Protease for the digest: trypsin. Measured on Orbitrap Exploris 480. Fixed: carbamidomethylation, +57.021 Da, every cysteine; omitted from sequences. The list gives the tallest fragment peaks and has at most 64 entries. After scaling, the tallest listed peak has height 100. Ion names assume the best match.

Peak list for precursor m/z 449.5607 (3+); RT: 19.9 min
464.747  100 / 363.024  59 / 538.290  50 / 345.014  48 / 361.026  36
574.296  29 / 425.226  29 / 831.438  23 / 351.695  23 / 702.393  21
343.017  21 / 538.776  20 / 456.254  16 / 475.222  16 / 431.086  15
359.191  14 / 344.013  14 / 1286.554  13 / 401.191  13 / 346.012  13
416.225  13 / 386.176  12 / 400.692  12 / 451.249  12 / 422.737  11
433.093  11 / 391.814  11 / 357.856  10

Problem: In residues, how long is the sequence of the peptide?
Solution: It has 12 residues.

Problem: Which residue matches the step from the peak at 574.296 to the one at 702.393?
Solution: The gap equals 128.097 and corresponds to lysine (K), which has a residue mass of 128.095.

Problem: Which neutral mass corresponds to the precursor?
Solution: In daltons, 1345.660, from (m/z − 1.00728) × 3.

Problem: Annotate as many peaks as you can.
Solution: 351.695 [y6++], 359.191 [y9+++], 416.225 [y7++], 464.747 [y8++], 475.222 [y4], 538.290 [y9++], 574.296 [y5], 702.393 [y6], 831.438 [y7]

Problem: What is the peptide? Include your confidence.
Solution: DGVFPEKVNEGR
Conf.: secure, 99%